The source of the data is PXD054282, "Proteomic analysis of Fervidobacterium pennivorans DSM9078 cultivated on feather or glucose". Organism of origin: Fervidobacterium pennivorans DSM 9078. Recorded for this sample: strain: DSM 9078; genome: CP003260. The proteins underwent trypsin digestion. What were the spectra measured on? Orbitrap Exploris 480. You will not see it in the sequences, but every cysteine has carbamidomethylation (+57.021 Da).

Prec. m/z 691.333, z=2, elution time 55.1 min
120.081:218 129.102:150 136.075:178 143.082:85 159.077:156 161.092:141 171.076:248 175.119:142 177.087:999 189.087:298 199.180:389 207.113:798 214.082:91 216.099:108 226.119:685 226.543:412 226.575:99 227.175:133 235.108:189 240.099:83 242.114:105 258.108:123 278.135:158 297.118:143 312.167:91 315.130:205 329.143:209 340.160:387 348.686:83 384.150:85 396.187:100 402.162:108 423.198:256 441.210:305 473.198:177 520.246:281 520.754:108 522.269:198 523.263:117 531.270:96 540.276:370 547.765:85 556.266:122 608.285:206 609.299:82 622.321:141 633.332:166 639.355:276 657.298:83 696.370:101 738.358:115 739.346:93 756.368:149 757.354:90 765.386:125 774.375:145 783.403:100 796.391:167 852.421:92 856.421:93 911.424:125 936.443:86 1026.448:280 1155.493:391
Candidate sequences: {"LLEDDYLGGSGSR": "confident, 99%"}
Modifications: none | Backbone bonds with an ion: 7 of 12 | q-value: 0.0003 | Protein: CRISPR system Cms endoribonuclease Csm3 (Ferpe_1552, H9UDM6) | Location: 186-198 | Protein's organism: Fervidobacterium pennivorans | Measured neutral mass: 1380.651 Da | Order not shown by the fragments: G8-S12
Peak annotations:
- y(11), 1155.493
- a(2), 199.180
- y(6), 520.246
- y(10), 1026.448
- imm. Y, 136.075
- y(8), 796.391
- y(7), 633.332
- y(1), 175.119
- b(2), 227.175
- y(9), 911.424